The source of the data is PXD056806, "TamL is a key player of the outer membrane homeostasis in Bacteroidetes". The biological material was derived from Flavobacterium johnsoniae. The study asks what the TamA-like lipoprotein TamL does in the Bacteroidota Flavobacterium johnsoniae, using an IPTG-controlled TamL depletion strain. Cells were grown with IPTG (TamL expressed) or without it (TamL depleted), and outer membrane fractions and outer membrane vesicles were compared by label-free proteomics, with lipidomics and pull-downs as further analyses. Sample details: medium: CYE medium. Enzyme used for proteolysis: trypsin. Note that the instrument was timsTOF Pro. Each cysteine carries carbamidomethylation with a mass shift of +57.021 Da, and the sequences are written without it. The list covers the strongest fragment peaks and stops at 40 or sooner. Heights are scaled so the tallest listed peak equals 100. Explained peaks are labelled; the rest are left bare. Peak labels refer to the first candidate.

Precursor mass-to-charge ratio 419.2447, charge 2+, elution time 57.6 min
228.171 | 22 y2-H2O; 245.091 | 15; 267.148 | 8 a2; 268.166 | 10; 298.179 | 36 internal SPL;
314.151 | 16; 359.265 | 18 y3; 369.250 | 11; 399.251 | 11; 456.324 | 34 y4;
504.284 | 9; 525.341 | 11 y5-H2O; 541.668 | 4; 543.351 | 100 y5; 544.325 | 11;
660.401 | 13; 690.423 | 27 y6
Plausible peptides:
1. FFSPLVK, 0.99
Modifications: none
Precursor error: -5.7 ppm
Bond coverage: 4 of 6
Neutral mass: 836.475 Da
Residues whose order the peaks leave open: L5-K7